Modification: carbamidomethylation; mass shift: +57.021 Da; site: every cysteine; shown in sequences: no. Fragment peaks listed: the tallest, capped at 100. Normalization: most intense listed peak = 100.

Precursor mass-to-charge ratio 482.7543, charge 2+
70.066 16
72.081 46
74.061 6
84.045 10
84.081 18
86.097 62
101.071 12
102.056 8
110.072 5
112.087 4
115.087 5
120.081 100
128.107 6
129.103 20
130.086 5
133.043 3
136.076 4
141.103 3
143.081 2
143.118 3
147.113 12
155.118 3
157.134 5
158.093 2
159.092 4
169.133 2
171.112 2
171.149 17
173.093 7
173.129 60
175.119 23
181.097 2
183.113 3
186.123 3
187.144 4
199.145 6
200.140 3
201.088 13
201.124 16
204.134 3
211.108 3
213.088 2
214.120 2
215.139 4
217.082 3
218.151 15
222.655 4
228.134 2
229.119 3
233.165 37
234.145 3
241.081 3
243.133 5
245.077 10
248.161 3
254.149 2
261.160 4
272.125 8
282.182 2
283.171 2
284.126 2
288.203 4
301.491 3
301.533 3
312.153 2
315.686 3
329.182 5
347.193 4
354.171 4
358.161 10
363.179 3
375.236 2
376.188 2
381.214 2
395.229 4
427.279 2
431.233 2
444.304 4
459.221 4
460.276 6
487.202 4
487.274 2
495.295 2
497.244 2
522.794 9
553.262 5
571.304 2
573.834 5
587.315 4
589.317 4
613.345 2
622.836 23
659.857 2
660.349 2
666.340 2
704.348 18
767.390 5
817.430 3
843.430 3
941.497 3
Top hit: FLDELEAK (prob. 0.99)
Chemical formula: C44H69N9O15 | Monoisotopic mass: 963.4913 Da | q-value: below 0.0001 | Precursor neutral mass: 963.494 Da | Order not shown by the fragments: none
Explained peaks: y1 +K = 147.113, y2 +A = 218.151, y3 +E = 347.193, y4 +L = 460.276, y5 +E = 589.317, y6 +D = 704.348, y7 +L = 817.430, b2 +FL = 261.160, b3 +D = 376.188, y1-H2O = 129.103, y1-NH3 = 130.086, y2-H2O = 200.140, y2-NH3 = 201.124, y3-H2O = 329.182, y5-H2O = 571.304, a2 = 233.165, int(LDE) = 358.161, int(DELE) = 487.202, E-H2O immonium = 84.045, K-NH3 immonium = 84.081, L/I immonium = 86.097, E immonium = 102.056, F immonium = 120.081

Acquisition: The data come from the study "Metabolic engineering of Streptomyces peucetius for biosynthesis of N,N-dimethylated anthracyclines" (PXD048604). The sample was sourced from Streptomyces peucetius subsp. caesius. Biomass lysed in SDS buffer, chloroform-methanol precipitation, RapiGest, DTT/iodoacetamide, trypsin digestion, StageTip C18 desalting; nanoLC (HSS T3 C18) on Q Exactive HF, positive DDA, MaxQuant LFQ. The sample was digested using trypsin. MS/MS on Q Exactive HF, fragmentation by HCD.